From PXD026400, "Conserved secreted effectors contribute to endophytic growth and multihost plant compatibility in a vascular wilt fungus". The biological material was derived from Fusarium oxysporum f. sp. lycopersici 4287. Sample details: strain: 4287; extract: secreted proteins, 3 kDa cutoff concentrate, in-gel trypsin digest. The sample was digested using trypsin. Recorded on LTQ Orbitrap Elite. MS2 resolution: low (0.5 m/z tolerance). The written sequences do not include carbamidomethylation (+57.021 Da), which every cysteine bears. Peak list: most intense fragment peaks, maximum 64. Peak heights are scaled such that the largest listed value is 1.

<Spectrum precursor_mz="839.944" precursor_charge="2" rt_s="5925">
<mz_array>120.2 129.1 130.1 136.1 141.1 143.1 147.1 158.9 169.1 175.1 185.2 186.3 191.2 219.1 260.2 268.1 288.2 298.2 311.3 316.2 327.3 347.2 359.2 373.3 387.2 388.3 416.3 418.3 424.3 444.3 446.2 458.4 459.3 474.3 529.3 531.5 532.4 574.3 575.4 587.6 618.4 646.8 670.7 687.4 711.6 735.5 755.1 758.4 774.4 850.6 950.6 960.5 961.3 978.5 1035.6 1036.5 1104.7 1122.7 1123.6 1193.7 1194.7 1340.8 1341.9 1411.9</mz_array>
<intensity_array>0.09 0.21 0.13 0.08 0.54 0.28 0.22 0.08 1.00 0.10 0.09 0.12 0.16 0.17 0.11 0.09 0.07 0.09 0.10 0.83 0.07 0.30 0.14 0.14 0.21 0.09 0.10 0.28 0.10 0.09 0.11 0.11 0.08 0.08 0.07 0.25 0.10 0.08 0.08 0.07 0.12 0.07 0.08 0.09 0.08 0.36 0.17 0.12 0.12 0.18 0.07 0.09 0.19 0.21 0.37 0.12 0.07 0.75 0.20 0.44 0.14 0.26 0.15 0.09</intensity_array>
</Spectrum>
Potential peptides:
1. GIPAFASGQDGFLASLK - confident, 99%
Modified residues: none; Monoisotopic mass: 1677.8726 Da; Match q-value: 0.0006; Protein's organism: Fusarium oxysporum; Precursor neutral mass: 1677.873 Da; Order taken from the database: G1-I2, G11-F12
Explained peaks: 1122.7: y11; 1193.7: y12; 1035.6: y10; 735.5: y7; 347.2: y3; 143.1: a2; 418.3: y4; 1340.8: y13; 531.5: y5; 147.1: y1; 978.5: y9; 129.1: y1-H2O; 1123.6: y11 isotope; 850.6: y8; 755.1: y15^2; 1341.9: y13 isotope; 1194.7: y12 isotope; 1036.5: y10 isotope; 260.2: y2; 458.4: a5; 311.3: a4; 532.4: y5 isotope; 1411.9: y14; 268.1: b3; 120.2: F immonium; 1104.7: y11-H2O; 529.3: a6